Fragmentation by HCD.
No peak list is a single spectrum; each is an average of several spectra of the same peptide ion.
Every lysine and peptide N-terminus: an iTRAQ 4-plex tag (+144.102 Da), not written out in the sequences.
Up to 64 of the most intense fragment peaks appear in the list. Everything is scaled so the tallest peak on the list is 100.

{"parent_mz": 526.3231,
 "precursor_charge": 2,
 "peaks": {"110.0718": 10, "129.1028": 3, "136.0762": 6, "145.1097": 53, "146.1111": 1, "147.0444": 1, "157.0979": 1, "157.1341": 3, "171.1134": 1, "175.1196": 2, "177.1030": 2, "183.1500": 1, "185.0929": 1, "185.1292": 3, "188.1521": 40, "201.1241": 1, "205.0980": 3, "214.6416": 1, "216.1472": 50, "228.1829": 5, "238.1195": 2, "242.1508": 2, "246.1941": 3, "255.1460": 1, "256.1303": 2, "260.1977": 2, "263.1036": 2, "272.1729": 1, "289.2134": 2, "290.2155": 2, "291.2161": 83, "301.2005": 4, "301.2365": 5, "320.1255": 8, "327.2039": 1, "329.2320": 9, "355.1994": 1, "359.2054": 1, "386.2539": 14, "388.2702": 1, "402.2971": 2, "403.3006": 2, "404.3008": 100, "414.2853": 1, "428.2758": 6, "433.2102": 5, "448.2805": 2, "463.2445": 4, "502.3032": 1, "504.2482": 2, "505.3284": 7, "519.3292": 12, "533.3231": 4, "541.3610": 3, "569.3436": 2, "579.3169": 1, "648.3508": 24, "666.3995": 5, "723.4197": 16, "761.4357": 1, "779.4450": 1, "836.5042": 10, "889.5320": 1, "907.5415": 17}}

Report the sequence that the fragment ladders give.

The neutral mass calculated from the precursor m/z 526.3231 and charge 2+ is 1050.632 Da.

y-ion ladder, read starting at the C-terminus, from H2O plus a proton (19.018):
y1 291.2161: +272.1983 = K(+144.10)
y2 404.3008: +113.0847 = L/I
y3 519.3292: +115.0284 = D
y4 666.3995: +147.0703 = F
y5 723.4197: +57.0202 = G
y6 836.5042: +113.0845 = L/I
Going from the last y ion to the whole peptide (MH+): 215.13 = A with the terminal +144.10

The b ladder begins at 1.007 (a proton) and is read from the N-terminus:
b1 216.1472: +215.1399 = A with the terminal +144.10
b2 329.2320: +113.0848 = L/I
b3 386.2539: +57.0219 = G
b4 533.3231: +147.0692 = F
b5 648.3508: +115.0277 = D
b6 761.4357: +113.0849 = L/I
Gap from the last b ion to MH+ - H2O: 272.19 = K(+144.10)

Matched peptide: ALGFDIK. Calculated mass: 1050.632 Da. Caveat: nothing in these steps tells L from I.

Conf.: 99%
Peak labels: {"145.1097": "intact tag", "146.1111": "intact tag 13C", "171.1134": "internal LG", "177.1030": "internal GF-28", "188.1521": "a1", "205.0980": "internal GF", "216.1472": "b1", "263.1036": "internal FD", "291.2161": "y1", "301.2365": "a2", "320.1255": "internal GFD", "329.2320": "b2", "386.2539": "b3", "404.3008": "y2", "433.2102": "internal LGFD", "502.3032": "y3-17", "505.3284": "a4", "519.3292": "y3", "533.3231": "b4", "648.3508": "b5", "666.3995": "y4", "723.4197": "y5", "761.4357": "b6", "836.5042": "y6"}